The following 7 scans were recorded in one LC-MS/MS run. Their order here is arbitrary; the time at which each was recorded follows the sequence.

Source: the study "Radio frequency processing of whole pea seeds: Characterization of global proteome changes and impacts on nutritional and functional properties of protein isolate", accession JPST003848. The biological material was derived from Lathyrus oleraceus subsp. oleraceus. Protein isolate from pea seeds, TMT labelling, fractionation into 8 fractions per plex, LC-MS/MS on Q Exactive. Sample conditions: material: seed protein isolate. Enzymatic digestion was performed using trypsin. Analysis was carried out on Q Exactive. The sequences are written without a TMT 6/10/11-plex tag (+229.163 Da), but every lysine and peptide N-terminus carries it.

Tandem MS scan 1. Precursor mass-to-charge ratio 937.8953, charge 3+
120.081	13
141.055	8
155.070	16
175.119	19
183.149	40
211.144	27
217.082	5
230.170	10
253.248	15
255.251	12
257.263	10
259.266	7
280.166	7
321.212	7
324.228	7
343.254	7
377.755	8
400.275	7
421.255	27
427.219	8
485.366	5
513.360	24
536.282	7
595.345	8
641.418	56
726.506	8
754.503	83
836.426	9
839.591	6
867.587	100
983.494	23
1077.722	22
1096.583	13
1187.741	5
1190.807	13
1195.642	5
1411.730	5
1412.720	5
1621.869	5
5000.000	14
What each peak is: 120.081 (imm. F), 175.119 (y1+), 183.149 (internal-LP-CO), 211.144 (internal-LP), 217.082 (internal-SE), 230.170 (intact tag), 324.228 (internal-LLP), 343.254 (b1+), 400.275 (b2+), 421.255 (y3+), 427.219 (internal-PISE), 485.366 (a3+), 513.360 (b3+), 536.282 (y4+), 641.418 (b4+), 726.506 (a5+), 754.503 (b5+), 836.426 (y7+), 839.591 (a6+), 867.587 (b6+), 983.494 (y8+), 1077.722 (b8+), 1096.583 (y9+), 1190.807 (b9+), 1195.642 (y10+), 1411.730 (y12+), 1621.869 (y14+)
Call: LGIQLLPLLPISEVLFSNVDFVR (0.99)
Elution time: 113.3 minutes

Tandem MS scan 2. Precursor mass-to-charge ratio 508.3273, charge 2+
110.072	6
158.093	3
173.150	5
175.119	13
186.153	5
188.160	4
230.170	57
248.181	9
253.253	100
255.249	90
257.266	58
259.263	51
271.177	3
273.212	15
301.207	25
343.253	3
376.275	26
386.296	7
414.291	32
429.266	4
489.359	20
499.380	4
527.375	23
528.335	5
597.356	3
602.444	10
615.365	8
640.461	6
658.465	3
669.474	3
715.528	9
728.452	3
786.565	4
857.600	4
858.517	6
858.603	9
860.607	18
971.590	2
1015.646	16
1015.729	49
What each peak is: 158.093 (y1-NH3+), 175.119 (y1+), 230.170 (intact tag), 271.177 (y2-NH3+), 273.212 (a1+), 301.207 (b1+), 386.296 (a2+), 414.291 (b2+), 528.335 (b3+), 597.356 (b4-H2O+), 615.365 (b4+), 728.452 (b5+), 1015.646 (prec+)
Call: ALNSILR (0.95)
Elution time: 50.8 minutes

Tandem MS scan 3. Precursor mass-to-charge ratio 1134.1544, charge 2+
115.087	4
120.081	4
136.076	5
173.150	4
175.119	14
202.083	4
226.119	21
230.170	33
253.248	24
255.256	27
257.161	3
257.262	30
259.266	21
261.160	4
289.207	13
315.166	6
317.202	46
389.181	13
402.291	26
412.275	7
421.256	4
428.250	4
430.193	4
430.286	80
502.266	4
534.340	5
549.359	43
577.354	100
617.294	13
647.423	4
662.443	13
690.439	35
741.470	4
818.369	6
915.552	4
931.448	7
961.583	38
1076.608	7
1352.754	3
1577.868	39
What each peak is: 120.081 (imm. F), 136.076 (imm. Y), 175.119 (y1+), 202.083 (internal-SN), 226.119 (internal-PQ), 230.170 (intact tag), 257.161 (y2-NH3+), 261.160 (internal-LF), 289.207 (a1+), 315.166 (internal-SNL), 317.202 (b1+), 389.181 (internal-PQY), 402.291 (a2+), 412.275 (b2-H2O+), 421.256 (y3+), 428.250 (internal-SNLI), 430.193 (internal-LDSN), 430.286 (b2+), 502.266 (internal-IPQY), 534.340 (y4+), 549.359 (a3+), 577.354 (b3+), 617.294 (internal-PQYLD), 647.423 (y5+), 662.443 (a4+), 690.439 (b4+), 915.552 (b6+), 961.583 (y8+), 1076.608 (y9+), 1352.754 (y11+), 1577.868 (y13+)
Call: SLFIPQYLDSNLIIFVR (0.99)
Elution time: 97.7 minutes

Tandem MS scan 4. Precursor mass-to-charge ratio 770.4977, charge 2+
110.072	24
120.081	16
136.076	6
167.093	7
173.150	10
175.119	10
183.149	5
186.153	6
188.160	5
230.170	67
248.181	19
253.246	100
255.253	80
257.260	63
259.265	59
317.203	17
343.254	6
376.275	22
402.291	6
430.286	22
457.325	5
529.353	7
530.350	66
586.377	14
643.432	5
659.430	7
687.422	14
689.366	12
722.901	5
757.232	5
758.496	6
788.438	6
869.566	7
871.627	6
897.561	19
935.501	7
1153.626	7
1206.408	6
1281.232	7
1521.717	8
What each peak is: 230.170 (intact tag), 317.203 (b1+), 376.275 (y1+), 402.291 (a2+), 430.286 (b2+), 529.353 (b3+), 530.350 (y3+), 586.377 (b4+), 643.432 (y4+), 659.430 (a5+), 687.422 (b5+), 869.566 (a7+), 897.561 (b7+)
Call: SLVGTPLIPGK (0.99)
Elution time: 63.2 minutes

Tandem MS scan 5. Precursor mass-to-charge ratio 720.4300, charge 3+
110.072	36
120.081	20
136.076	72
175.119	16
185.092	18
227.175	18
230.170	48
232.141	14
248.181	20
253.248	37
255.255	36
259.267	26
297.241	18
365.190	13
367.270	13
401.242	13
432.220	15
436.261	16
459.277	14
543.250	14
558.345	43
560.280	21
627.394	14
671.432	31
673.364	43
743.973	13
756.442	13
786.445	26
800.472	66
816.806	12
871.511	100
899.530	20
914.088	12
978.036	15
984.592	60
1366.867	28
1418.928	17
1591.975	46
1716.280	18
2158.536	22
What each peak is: 136.076 (imm. Y), 175.119 (y1+), 227.175 (internal-LI), 230.170 (intact tag), 232.141 (y2+), 432.220 (y4+), 459.277 (b2+), 543.250 (y5-NH3+), 558.345 (b3+), 560.280 (y5+), 671.432 (b4+), 673.364 (y6+), 786.445 (y7+), 800.472 (b5+), 871.511 (b6+), 899.530 (y8+), 984.592 (b7+)
Call: TQVLEAIYLILLQEAGR (0.99)
Elution time: 107.7 minutes

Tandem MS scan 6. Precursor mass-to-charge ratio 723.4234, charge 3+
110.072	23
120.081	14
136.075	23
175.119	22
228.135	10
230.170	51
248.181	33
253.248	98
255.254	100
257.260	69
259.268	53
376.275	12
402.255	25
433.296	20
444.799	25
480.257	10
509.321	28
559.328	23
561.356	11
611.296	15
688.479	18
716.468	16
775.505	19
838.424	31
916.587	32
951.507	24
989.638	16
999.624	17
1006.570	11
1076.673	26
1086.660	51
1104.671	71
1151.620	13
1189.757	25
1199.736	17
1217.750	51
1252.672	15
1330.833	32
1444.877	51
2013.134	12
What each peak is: 136.075 (imm. Y), 175.119 (y1+), 228.135 (internal-LN), 230.170 (intact tag), 402.255 (b3++), 480.257 (y4+), 509.321 (b5++), 611.296 (y5+), 688.479 (a2+), 716.468 (b2+), 775.505 (a3+), 838.424 (y7+), 916.587 (b4+), 951.507 (y8+), 999.624 (b5-H2O+), 1076.673 (a6+), 1086.660 (b6-H2O+), 1104.671 (b6+), 1151.620 (y10+), 1189.757 (a7+), 1199.736 (b7-H2O+), 1217.750 (b7+), 1252.672 (y11+), 1330.833 (b8+), 1444.877 (b9+)
Call: KESLTSLLNLMAAYR (0.99)
Elution time: 79.7 minutes

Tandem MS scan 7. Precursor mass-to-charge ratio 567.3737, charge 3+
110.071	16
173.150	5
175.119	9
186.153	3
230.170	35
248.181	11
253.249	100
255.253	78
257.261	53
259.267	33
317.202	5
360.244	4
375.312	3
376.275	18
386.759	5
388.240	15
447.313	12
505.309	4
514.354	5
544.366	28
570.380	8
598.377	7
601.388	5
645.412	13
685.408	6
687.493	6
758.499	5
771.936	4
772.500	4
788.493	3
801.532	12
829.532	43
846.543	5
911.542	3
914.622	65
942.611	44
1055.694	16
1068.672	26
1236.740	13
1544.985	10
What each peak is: 230.170 (intact tag), 376.275 (y1+), 386.759 (b4++), 447.313 (y2+), 544.366 (y3+), 645.412 (y4+), 687.493 (a3+), 758.499 (y5+), 772.500 (b4+), 801.532 (a5+), 829.532 (b5+), 914.622 (a6+), 942.611 (b6+), 1055.694 (b7+)
Call: KGAGGLITPAK (0.99)
Elution time: 41.2 minutes